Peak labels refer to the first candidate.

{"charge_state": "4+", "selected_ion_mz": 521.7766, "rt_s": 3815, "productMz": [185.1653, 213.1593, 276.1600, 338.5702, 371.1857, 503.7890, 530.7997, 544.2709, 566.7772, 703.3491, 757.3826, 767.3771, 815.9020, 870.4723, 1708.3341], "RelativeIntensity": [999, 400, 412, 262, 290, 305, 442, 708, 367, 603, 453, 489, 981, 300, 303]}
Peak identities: {"y4(2+)": 276.16, "y9(2+)": 566.78, "y12(2+)": 703.35, "y13(2+)": 767.38, "y14(2+)": 815.90, "y14(3+)": 544.27, "b2": 213.16, "a2": 185.17}
Candidate peptides:
* LVLQPQSSVHETVDGYRR (0.90)
Modified residues: none; Molecular formula: C90H146N28O29; Theoretical neutral mass: 2083.0811 Da; Mass error: -1.8 ppm; Intensity explained: 68%; Cleavages seen: 6 of 17; Observed mass: 2083.077 Da; Residues the ladder does not order: L1-V2, L3-Q4, S7-V9, H10-D14, G15-R18

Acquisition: Organism of origin: Mus musculus. Proteolytic enzyme: trypsin. Measured on Orbitrap Exploris 480 (HCD).